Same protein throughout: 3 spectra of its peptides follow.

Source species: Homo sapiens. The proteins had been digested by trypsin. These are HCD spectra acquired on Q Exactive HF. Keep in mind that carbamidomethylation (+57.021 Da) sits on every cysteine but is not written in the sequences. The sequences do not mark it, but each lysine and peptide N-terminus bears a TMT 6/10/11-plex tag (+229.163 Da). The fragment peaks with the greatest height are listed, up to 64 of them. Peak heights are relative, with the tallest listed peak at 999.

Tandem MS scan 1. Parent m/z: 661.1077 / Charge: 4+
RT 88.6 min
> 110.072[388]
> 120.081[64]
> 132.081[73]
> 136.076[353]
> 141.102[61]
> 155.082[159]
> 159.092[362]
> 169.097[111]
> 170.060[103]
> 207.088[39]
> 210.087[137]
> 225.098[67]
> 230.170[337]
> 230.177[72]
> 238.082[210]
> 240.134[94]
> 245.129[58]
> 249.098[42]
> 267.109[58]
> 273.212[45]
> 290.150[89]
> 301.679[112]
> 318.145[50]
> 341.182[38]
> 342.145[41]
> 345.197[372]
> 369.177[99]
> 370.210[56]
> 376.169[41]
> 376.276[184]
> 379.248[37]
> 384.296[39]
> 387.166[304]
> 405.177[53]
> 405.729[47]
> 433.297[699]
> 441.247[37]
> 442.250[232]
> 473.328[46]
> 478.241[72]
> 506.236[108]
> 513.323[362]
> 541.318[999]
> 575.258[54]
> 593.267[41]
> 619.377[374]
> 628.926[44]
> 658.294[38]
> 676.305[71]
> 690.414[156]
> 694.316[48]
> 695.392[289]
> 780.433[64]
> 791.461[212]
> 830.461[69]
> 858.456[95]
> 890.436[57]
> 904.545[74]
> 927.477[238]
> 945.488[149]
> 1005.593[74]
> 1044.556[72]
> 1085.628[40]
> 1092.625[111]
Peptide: DPVPGYSVPAAEHSTITAWGK
Estimated confidence: 99%
Competing matches: n/a
Fragment matches: 110.072: Imm-H, 136.076: Imm-Y, 141.102: PA-CO internal, 155.082: PG internal, 159.092: Imm-W, 169.097: PA internal, 207.088: HS-H2O internal, 225.098: HS internal, 230.170: tag ion, 240.134: PAA internal, 249.098: EH-H2O internal, 267.109: EH internal, 301.679: y3-NH3++, 318.145: PGY internal, 345.197: b1, 369.177: PAAE internal, 376.276: y1, 405.177: PGYS internal, 433.297: y2, 442.250: b2, 506.236: PAAEH internal, 513.323: a3, 541.318: b3, 593.267: PAAEHS internal, 619.377: y3, 690.414: y4, 695.392: b5, 791.461: y5, 830.461: a6, 858.456: b6, 904.545: y6, 927.477: b7-H2O, 945.488: b7, 1005.593: y7, 1044.556: b8, 1092.625: y8

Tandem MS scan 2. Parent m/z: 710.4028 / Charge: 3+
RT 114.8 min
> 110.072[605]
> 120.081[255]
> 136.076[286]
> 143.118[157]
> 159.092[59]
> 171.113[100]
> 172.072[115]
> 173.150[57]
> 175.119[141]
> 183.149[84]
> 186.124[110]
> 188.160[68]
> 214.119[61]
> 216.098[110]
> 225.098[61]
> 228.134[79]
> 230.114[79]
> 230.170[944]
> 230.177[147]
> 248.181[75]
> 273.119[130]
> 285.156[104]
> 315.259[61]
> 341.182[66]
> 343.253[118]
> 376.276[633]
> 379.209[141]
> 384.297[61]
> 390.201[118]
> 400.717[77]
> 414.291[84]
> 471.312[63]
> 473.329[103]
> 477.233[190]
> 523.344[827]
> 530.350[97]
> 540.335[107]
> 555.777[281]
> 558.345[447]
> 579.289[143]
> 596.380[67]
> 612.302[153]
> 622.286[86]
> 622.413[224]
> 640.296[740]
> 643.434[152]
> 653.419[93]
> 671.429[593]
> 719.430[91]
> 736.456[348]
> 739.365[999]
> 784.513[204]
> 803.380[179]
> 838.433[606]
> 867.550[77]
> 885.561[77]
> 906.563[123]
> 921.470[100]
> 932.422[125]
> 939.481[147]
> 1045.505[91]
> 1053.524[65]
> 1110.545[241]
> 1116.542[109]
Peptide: CSYVVTNGLGINVFK
Estimated confidence: 99%
Competing matches: n/a
Fragment matches: 120.081: Imm-F, 136.076: Imm-Y, 143.118: GL-CO internal, 171.113: GL internal, 172.072: NG internal, 186.124: NV-CO internal, 214.119: NV internal, 216.098: TN internal, 228.134: IN internal, 230.170: tag ion, 273.119: TNG internal, 285.156: NGL internal, 376.276: y1, 390.201: b1, 477.233: b2, 523.344: y2, 612.302: a3, 622.286: b3-H2O, 622.413: y3, 640.296: b3, 719.430: y4-NH3, 736.456: y4, 739.365: b4, 838.433: b5, 906.563: y6, 921.470: b6-H2O, 939.481: b6, 1053.524: b7, 1110.545: b8

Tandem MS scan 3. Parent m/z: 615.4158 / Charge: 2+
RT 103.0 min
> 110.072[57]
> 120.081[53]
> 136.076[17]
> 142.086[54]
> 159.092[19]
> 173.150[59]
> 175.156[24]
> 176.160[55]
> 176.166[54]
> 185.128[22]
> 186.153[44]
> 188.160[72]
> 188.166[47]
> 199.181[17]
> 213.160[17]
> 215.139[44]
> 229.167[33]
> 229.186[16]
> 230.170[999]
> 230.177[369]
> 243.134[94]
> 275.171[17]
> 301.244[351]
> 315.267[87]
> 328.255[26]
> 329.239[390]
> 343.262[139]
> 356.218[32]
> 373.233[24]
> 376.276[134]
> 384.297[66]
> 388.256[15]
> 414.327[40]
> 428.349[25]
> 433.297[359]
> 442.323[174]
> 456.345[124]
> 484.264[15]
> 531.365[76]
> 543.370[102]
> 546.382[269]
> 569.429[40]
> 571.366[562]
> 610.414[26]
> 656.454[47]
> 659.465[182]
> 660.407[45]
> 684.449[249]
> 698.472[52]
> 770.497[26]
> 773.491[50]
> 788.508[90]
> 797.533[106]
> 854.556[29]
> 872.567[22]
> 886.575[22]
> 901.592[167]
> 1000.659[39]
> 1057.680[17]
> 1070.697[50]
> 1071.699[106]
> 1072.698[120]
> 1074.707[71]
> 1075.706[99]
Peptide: VLEILGK
Estimated confidence: 99%
Competing matches: n/a
Fragment matches: 215.139: LE-CO internal, 230.170: tag ion, 243.134: LE internal, 301.244: a1, 329.239: b1, 356.218: LEI internal, 376.276: y1, 414.327: a2, 433.297: y2, 442.323: b2, 543.370: a3, 546.382: y3, 571.366: b3, 656.454: a4, 659.465: y4, 684.449: b4, 770.497: y5-H2O, 788.508: y5, 797.533: b5, 854.556: b6, 901.592: y6

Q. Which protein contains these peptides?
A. Nicotinamide phosphoribosyltransferase (NAMPT, P43490).

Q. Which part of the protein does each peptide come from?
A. DPVPGYSVPAAEHSTITAWGK (235-255), VLEILGK (324-330), CSYVVTNGLGINVFK (401-415).

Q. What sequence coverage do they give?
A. 9% coverage, from 43 of 491 residues.